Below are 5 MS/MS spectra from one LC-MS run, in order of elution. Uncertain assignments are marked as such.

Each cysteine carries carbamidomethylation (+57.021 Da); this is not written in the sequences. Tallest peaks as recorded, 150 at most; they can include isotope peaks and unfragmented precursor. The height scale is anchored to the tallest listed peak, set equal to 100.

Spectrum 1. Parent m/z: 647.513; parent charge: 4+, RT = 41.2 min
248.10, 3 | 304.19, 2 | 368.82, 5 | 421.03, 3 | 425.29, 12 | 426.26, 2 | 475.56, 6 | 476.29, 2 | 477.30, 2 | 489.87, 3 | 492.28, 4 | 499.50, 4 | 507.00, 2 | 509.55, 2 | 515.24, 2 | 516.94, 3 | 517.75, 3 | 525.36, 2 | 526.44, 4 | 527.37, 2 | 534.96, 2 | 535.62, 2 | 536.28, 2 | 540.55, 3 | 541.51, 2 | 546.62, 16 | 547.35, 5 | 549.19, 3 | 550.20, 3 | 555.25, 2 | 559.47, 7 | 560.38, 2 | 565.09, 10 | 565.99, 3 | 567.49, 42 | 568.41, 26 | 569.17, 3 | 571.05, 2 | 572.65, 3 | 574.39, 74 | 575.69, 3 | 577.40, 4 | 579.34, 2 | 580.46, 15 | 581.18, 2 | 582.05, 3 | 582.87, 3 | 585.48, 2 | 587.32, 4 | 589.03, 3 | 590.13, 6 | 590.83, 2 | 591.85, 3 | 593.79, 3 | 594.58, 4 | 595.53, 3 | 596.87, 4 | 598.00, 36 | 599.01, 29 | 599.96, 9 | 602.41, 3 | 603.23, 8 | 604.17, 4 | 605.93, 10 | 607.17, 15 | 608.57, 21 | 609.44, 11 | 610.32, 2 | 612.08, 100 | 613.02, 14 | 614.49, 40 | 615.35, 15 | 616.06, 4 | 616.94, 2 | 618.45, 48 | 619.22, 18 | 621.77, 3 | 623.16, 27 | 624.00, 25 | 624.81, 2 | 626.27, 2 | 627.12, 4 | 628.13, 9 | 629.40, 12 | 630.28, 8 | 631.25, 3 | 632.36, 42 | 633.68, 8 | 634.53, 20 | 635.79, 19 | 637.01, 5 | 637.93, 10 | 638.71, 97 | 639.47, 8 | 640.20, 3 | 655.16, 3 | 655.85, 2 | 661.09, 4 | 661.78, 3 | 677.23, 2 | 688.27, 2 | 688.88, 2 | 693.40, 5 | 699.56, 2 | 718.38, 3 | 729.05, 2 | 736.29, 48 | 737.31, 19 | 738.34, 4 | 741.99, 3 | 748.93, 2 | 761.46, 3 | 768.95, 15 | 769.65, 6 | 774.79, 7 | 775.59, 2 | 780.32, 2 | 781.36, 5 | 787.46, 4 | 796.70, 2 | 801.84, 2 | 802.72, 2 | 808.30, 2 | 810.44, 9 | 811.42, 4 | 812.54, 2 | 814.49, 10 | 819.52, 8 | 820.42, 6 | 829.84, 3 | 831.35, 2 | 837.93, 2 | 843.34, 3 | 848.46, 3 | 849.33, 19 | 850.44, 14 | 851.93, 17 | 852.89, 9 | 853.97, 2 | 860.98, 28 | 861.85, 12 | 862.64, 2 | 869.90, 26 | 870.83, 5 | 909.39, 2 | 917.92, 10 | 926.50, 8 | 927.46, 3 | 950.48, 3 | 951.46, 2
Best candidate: KNDGVKES(+79.97)SES(+79.97)TNTTIEDEDTK
Match confidence: very weak, 30%
Also possible: KNDGVKESS(+79.97)ES(+79.97)TNTTIEDEDTK (very weak, 30%); KNDGVKES(+79.97)S(+79.97)ESTNTTIEDEDTK (very weak, 25%)
Neutral mass: 2586.023 Da
Ion assignments (top candidate): y2 (248.10); y4 (492.28); y5 (607.17); y6 (736.29); y7 (849.33); y7++ (425.29); y8 (950.48); y11++ (633.68); b13++ (768.95); b14++ (819.52); b15++ (869.90); b15+++ (580.46); b14-H2O++ (810.44); b15-H2O++ (860.98); b11-H3PO4++ or b16-H2O+++ (612.08); b21+++ or y21-H2O+++ (814.49); precursor-H3PO4++++ (623.16); y6 isotope (737.31); y7 isotope (850.44); y8 isotope (951.46)

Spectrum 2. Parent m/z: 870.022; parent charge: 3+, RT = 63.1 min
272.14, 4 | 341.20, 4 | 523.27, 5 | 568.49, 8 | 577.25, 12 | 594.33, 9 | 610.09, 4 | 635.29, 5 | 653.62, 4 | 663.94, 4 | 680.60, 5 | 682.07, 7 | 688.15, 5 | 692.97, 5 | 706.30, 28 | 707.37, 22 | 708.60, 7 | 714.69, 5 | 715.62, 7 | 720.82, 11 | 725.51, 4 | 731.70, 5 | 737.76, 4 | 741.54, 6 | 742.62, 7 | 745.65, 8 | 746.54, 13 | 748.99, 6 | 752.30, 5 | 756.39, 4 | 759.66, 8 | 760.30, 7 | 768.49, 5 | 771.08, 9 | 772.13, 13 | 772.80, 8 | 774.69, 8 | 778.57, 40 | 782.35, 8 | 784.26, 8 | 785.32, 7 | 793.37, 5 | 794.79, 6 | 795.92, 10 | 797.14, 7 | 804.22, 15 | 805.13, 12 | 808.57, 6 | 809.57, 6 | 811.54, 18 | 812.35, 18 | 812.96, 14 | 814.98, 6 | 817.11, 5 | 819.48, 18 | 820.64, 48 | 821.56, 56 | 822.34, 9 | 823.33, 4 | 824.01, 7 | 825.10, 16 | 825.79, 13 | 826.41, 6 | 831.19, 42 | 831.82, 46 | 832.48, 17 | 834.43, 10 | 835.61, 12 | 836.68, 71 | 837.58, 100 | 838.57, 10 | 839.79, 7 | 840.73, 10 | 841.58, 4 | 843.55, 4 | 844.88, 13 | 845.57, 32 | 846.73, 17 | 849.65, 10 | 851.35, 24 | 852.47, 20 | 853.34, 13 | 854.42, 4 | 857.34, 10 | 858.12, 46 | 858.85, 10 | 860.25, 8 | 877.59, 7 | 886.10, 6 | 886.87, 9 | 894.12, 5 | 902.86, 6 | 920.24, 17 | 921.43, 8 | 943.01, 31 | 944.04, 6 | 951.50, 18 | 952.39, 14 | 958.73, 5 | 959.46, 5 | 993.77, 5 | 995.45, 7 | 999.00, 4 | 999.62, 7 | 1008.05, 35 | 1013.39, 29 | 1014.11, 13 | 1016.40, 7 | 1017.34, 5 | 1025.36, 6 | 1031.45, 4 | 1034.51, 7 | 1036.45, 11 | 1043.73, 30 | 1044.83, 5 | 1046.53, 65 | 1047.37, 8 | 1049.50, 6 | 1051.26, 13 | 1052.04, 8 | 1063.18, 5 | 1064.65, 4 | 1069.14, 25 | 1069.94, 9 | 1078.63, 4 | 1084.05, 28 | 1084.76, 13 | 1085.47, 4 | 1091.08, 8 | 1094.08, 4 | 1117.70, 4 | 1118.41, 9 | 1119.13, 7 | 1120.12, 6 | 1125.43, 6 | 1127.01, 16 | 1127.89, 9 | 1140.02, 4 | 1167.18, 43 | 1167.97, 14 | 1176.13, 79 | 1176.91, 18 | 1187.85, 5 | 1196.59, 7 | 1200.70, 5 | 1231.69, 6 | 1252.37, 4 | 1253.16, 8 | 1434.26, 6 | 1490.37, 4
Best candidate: GSLPPAALES(+79.97)SDS(+79.97)TNTTIEDEDAK
Match confidence: very weak, 25%
Also possible: GSLPPAALES(+79.97)SDST(+79.97)NTTIEDEDAK (very weak, 15%); GSLPPAALES(+79.97)S(+79.97)DSTNTTIEDEDAK (very weak, 15%); GSLPPAALESS(+79.97)DS(+79.97)TNTTIEDEDAK (very weak, 10%)
Neutral mass: 2607.044 Da
Ion assignments (top candidate): y5 (577.25); y6 (706.30); y7 (819.48); y8 (920.24); y13++ (759.66); y16++ (951.50); y17++ (1008.05); y18++ (1043.73); y21++ (1176.13); b6 (523.27); b7 (594.33); b16++ (844.88); y21-H2O++ (1167.18); b16-H3PO4++ (795.92); y10-NH3 or y20-H2O++ (1118.41); precursor-H3PO4+++ (837.58); y8 isotope (921.43)

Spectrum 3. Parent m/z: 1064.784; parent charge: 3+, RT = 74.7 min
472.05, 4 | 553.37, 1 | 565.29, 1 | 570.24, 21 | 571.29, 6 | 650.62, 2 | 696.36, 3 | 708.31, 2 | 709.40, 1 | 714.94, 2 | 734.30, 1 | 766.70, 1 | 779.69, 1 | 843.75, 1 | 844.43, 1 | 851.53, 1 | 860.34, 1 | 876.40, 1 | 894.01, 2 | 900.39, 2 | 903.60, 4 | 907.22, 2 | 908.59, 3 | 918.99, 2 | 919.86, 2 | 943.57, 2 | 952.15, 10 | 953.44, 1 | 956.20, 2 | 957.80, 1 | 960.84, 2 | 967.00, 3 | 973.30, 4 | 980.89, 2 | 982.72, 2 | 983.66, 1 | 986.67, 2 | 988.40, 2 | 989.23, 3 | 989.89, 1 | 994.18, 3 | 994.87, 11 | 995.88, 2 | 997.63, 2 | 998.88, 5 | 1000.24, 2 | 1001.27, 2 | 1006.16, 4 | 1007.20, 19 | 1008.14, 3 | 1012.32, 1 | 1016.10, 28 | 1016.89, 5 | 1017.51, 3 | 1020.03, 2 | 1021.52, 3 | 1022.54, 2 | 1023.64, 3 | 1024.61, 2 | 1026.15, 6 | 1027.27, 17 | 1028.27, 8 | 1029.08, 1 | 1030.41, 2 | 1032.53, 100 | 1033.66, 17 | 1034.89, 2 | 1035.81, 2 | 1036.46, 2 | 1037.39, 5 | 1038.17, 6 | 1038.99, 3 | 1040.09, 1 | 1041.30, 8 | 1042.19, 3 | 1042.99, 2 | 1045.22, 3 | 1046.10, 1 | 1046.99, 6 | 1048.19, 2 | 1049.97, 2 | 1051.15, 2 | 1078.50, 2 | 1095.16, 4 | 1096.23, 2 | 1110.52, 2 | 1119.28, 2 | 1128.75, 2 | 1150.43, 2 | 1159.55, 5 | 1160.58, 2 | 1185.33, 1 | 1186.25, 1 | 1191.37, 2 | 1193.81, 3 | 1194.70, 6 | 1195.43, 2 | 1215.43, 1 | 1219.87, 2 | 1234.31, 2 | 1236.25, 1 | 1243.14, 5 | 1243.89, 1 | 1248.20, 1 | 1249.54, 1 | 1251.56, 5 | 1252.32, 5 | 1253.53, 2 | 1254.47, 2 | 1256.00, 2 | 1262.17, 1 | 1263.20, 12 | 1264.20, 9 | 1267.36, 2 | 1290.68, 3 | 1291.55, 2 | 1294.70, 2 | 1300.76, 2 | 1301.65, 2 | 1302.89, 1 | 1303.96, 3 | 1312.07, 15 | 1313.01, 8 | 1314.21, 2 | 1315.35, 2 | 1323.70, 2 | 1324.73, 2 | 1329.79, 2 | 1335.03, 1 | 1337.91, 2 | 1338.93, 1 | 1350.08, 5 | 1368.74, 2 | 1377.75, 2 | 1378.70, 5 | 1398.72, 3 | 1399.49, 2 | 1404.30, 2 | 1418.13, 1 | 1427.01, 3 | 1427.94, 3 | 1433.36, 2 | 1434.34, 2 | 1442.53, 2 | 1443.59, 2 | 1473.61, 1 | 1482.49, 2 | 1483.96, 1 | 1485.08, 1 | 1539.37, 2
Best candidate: LPEGPVDS(+79.97)EDEEEEEEEIDRTDPLQGR
Match confidence: very strong, 99%
Modified residues: phosphorylation on S8
Bond coverage: 9 of 26
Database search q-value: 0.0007
Neutral mass: 3191.330 Da
Residues whose order the peaks leave open: P5-D7, D10-E12, E13-D22, P23-R27
Ion assignments: y5 (570.24); y15++ (908.59); y18++ (1095.16); y19++ (1159.55); y20++ (1243.14); y23++ (1398.72); y24+++ (952.15); y25+++ (994.87); y26+++ (1027.27); b7 (708.31); b22++ (1312.07); y21-H3PO4++ (1251.56); b10-H3PO4 (1021.52); b22-H3PO4++ (1263.20); precursor-H3PO4+++ (1032.53); y5 isotope (571.29); b7 isotope (709.40); b10-H3PO4 isotope (1022.54)

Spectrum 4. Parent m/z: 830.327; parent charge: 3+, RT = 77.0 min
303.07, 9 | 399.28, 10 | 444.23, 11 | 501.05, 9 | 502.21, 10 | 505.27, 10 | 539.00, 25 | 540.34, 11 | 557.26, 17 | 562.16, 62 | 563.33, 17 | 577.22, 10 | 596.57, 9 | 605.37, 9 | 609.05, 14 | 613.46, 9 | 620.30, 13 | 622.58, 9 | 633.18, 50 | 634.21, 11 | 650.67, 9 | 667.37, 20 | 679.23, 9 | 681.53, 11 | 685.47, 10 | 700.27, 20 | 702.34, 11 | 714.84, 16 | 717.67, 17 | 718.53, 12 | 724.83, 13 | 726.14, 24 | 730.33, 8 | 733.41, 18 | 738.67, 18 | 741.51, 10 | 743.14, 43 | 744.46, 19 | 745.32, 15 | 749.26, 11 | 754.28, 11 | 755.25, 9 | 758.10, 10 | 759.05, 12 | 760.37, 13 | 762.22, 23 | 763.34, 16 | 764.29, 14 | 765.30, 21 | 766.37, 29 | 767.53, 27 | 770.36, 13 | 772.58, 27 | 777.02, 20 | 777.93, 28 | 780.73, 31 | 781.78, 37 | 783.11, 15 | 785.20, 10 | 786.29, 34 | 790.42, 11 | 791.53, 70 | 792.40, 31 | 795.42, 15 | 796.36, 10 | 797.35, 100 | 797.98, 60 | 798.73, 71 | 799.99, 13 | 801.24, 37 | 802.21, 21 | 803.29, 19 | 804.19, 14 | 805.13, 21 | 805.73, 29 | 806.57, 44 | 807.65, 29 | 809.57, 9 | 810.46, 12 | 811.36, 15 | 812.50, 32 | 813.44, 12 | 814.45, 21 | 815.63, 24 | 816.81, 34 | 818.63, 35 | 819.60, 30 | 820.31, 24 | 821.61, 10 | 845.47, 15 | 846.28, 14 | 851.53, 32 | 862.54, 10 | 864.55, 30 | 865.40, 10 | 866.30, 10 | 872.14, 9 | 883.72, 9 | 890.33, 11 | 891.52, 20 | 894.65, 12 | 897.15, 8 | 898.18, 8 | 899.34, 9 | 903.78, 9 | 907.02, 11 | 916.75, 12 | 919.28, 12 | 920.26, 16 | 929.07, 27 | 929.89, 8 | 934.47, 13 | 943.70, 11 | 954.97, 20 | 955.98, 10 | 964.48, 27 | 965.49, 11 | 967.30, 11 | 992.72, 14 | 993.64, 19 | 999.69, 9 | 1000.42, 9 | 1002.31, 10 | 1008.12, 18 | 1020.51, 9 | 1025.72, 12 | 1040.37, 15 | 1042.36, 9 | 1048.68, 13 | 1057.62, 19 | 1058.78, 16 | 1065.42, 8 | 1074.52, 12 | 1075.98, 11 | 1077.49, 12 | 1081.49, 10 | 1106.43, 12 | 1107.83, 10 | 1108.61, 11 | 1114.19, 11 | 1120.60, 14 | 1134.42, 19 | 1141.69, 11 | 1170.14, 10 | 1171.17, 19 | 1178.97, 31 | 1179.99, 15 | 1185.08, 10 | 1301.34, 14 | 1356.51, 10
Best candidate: DNLTLWTS(+79.97)DTQGDEAEAGEGGEN
Match confidence: weak, 40%
Also possible: DNLTLWT(+79.97)SDTQGDEAEAGEGGEN (very weak, 35%); DNLTLWTSDT(+79.97)QGDEAEAGEGGEN (very weak, 15%)
Neutral mass: 2487.959 Da
Ion assignments (top candidate): y5 (505.27); y6 (562.16); y7 (633.18); y8 (762.22); y12 (1134.42); b4 (444.23); b5 (557.26); b6 (743.14); b15++ (864.55); b16++ (929.07); b17++ (964.48); b19++ (1057.62); b22++ (1178.97); precursor-H3PO4+++ (797.35); y6 isotope (563.33); y7 isotope (634.21)

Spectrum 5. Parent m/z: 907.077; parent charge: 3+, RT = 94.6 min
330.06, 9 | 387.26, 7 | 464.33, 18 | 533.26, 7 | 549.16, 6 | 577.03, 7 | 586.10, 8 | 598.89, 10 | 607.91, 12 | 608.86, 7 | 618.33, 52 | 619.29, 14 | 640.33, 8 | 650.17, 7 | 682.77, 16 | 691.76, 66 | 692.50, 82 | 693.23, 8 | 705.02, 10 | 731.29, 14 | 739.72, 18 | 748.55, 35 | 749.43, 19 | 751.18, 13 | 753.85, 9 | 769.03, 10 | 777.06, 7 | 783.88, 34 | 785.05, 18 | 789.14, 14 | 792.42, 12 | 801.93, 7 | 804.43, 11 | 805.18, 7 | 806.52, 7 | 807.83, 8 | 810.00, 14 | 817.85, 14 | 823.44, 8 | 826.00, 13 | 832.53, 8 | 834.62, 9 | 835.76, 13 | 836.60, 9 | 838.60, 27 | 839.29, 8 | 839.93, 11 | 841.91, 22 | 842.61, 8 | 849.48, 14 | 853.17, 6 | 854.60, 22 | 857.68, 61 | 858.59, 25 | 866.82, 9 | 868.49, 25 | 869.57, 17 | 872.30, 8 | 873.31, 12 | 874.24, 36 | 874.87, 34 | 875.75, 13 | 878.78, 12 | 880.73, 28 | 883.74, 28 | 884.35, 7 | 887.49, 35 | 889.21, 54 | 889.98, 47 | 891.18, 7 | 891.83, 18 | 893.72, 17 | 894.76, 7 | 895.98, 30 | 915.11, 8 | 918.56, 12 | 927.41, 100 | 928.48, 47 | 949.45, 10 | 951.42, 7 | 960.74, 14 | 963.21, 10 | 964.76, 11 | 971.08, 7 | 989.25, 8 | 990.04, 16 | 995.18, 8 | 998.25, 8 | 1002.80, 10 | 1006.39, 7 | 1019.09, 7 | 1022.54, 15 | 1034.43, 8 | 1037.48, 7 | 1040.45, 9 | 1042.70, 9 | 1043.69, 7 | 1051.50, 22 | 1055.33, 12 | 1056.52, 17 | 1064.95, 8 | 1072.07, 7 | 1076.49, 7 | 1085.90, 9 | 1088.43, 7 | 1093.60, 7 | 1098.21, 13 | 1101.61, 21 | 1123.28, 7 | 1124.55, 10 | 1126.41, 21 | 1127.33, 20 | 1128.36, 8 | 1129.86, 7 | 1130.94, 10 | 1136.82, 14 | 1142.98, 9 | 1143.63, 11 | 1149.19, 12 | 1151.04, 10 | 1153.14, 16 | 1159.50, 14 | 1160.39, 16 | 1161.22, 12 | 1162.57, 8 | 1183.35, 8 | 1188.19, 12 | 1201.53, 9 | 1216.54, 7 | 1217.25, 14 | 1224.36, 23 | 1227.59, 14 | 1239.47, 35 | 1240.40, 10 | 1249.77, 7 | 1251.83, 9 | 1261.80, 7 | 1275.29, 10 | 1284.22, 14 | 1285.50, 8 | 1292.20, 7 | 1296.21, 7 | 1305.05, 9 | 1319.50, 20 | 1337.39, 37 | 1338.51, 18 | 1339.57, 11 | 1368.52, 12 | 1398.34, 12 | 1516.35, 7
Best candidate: GS(+79.97)GS(+79.97)VDETLFALPAASEPVIPSSAEK
Match confidence: strong, 85%
Modified residues: phosphorylation on S2 and phosphorylation on S4
Bond coverage: 10 of 25
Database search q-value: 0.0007
Neutral mass: 2718.209 Da
Residues whose order the peaks leave open: G1-E7, T8-L9, A14-S16, P18-V19, P21-K26
Ion assignments: y6 (618.33); y7 (731.29); y9 (927.41); y10 (1056.52); y13 (1285.50); y14++ (691.76); y15++ (748.55); y16++ (783.88); y17++ (857.68); y19++ (964.76); b9 (1006.39); b11 (1224.36); b12 (1337.39); b16++ (832.53); b19++ (995.18); b10-H3PO4 (1055.33); b12-H3PO4 (1239.47); b16-H2O++ (823.44); b11-H3PO4 or y11-NH3 (1126.41); y11 or b22++ (1143.63); precursor-H3PO4+++ (874.24); y6 isotope (619.29); y9 isotope (928.48); b12-H3PO4 isotope (1240.40); b12 isotope (1338.51)

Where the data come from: The sample comes from Mus musculus. Global hippocampal phosphoproteome profiling of the 5XFAD familial Alzheimer's disease mouse model versus wild-type mice across three ages (three, six and nine months) with equal numbers of males and females. These runs belong to the nine-month time point. Experimental condition: material: hippocampus; time: 9 months of age; extract: TiO2-enriched phosphopeptides. Protease used: trypsin. These are CID spectra acquired on LTQ Orbitrap Elite. The fragment scans are low resolution (about ±0.5 m/z).